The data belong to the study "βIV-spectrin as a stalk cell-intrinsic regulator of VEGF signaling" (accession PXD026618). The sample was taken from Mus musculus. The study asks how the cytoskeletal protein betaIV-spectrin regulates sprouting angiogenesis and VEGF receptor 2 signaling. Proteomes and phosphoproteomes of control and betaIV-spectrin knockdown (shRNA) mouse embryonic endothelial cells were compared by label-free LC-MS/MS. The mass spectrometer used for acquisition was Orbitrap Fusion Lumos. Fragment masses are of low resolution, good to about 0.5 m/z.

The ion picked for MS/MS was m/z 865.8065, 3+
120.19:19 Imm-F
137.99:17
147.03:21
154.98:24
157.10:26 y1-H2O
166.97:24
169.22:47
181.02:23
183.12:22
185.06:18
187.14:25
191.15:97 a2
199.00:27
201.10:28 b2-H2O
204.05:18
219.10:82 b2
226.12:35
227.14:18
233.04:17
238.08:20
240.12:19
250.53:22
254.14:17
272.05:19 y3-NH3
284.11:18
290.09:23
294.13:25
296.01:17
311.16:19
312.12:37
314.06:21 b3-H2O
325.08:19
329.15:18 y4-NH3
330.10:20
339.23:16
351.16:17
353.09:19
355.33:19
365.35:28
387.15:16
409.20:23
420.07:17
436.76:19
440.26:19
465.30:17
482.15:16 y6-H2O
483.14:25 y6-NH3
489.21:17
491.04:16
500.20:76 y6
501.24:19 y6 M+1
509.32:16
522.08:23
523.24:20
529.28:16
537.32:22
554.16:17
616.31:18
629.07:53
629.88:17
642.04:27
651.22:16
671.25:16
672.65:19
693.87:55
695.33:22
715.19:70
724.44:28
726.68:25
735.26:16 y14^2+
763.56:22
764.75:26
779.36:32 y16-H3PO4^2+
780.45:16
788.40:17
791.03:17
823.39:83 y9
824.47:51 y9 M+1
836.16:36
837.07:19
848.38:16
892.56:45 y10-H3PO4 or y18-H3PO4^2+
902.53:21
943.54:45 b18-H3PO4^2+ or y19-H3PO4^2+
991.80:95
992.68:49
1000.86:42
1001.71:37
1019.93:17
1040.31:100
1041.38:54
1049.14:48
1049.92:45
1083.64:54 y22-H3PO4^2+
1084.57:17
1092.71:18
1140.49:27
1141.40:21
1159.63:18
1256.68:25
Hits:
1. AFLSPPTLLEGPLRLS(+79.97)PLLPGGGGR (confidence 95%)
PTMs: phosphorylation on S16
Monoisotopic mass: 2594.3986 Da
Explained intensity: 27%
Cleavages seen: 4 of 24
Taxon: Mus musculus
Precursor neutral mass: 2594.398 Da
Residues the ladder does not order: A1-F2, L3-G11, P12-S16, P17-L19, P20-R25